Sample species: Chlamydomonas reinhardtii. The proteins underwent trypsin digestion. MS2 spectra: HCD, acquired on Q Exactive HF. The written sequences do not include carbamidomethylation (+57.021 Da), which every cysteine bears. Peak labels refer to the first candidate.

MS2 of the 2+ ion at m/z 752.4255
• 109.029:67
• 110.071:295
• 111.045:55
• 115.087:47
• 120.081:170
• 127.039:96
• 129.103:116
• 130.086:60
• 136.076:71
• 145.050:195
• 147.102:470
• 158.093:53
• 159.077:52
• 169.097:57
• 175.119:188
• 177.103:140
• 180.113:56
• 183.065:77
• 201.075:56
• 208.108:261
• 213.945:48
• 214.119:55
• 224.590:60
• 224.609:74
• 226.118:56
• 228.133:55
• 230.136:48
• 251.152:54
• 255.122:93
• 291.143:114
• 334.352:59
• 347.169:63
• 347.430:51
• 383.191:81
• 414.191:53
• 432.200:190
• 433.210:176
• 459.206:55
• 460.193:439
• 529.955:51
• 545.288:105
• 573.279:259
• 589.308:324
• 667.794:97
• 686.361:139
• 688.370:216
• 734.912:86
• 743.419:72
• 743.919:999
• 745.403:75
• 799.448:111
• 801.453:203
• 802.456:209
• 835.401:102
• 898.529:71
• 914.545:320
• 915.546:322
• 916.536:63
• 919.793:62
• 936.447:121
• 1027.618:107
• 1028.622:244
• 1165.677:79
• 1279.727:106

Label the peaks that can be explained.
y1+ +R: 175.12
y5+: 433.21
y7+ +GV: 589.31
y8+ +V: 688.37
y9+ +L: 801.45
y10+ +L: 914.55
y11+ +L: 1027.62
b2+ +QP: 226.12
b9+: 915.55
y1-NH3+: 158.09
b2-H2O+: 208.11
b5-H2O+: 459.21
b5-NH3+: 460.19
b6-NH3+: 573.28
b7-NH3+: 686.36
b8-NH3+: 799.45
b9-NH3+: 898.53
precursor-H2O++: 743.42
precursor-NH3++: 743.92
GVG internal: 214.12
HL internal: 251.15
imm(H): 110.07
y9+ M+1: 802.46

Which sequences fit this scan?
QPGGHLLLVGVGGSGR
Match confidence: secure, 99%

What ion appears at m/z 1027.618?
The peak at m/z 1027.618 is the ion y11+, which here means the last 11 residues (LLLVGVGGSGR), charge 1+.

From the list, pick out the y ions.
y1, y5, y7, y8, y9, y10 and y11.